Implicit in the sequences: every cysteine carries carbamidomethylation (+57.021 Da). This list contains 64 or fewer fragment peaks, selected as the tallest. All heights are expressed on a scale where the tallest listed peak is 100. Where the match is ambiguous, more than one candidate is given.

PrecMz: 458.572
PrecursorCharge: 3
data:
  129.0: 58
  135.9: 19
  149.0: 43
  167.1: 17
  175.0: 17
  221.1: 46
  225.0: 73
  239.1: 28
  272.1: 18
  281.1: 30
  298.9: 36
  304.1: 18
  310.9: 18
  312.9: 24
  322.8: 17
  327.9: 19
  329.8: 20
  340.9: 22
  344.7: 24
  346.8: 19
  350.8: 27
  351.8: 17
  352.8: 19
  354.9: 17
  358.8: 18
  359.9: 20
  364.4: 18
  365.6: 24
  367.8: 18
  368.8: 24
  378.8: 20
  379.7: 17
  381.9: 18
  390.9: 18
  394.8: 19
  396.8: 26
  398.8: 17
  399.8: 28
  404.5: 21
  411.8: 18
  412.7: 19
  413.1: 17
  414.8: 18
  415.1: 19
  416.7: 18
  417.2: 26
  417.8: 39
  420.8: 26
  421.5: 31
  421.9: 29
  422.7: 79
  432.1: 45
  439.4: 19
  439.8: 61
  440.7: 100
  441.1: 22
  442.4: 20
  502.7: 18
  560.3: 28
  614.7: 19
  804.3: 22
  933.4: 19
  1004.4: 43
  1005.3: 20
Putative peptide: KQIAEEDKQER (0.99)
Cleavages seen: 8 of 10
Residues whose order the peaks leave open: K1-Q2, E6-D7
Peak annotations: 129.0 -> b2++, 175.0 -> y1, 221.1 -> b4++, 239.1 -> b2-H2O, 304.1 -> y2, 398.8 -> b7-H2O++, 415.1 -> y3-NH3, 432.1 -> y3, 441.1 -> b4, 502.7 -> y8++, 560.3 -> y4, 804.3 -> y6, 933.4 -> y7, 1004.4 -> y8, 1005.3 -> y8 isotope

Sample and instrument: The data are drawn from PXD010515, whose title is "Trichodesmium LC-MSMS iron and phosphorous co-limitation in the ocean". The biological material was derived from Trichodesmium erythraeum IMS101. Conditions of this sample: strain: IMS101. enzyme=trypsin. The instrument was Orbitrap Fusion. MS2 resolution: low (0.5 m/z tolerance).